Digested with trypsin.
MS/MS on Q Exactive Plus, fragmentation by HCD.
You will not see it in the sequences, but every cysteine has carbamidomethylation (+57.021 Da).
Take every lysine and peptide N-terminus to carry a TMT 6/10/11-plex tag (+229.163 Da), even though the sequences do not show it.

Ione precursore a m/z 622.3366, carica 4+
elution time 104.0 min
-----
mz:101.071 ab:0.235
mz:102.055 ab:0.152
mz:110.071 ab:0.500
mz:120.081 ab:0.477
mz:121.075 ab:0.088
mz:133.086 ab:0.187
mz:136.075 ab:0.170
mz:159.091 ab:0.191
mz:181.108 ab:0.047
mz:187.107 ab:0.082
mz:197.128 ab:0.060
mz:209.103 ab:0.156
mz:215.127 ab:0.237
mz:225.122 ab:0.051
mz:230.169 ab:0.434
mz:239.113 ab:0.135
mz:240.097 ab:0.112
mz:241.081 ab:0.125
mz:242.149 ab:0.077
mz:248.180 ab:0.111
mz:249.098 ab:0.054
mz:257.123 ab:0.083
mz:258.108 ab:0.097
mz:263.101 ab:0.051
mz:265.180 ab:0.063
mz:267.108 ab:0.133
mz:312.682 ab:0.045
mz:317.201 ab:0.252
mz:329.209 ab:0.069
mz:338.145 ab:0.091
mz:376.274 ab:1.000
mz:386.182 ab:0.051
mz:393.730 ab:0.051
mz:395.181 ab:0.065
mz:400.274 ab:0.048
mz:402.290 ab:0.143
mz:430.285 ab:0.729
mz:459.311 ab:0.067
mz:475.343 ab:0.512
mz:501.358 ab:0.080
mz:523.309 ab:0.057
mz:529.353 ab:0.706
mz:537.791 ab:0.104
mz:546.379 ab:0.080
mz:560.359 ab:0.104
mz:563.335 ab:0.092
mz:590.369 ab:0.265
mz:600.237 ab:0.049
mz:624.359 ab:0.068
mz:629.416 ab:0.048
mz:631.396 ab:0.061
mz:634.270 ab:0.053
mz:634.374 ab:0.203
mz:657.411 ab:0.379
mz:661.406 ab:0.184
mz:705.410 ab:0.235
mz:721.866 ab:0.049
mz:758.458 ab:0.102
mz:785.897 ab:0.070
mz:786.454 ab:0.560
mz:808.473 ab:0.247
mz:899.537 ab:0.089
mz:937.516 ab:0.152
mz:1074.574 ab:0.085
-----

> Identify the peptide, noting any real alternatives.
SIVQELQQWAHEFADVK
Confidence in the match: 0.99
Next best: none in contention

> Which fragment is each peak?
mz,ion
376.27,y1
430.29,b2
529.35,b3
786.45,b5
475.34,y2
110.07,imm H
120.08,imm F
230.17,intact tag
657.41,b4
590.37,y3
317.20,b1
808.47,y5
101.07,imm Q
159.09,imm W
661.41,y4
209.10,internal AH
937.52,y6
102.06,imm E
402.29,a2
239.11,internal HE-28
267.11,internal HE
240.10,internal QE-18
537.79,y7^2+
758.46,a5
258.11,internal QE
338.15,internal AHE
899.54,b6
1074.57,y7
257.12,internal QQ
501.36,a3
242.15,internal LQ
785.90,y11-17^2+
395.18,internal WAH
249.10,internal HE-18
386.18,internal QWA
721.87,y10-17^2+
629.42,a4
181.11,internal AH-28

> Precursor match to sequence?
-8.0 ppm, based on a calculated m/z of 622.3416.

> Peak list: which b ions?
b1, b2, b3, b4, b5 and b6.

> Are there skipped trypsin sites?
None were missed.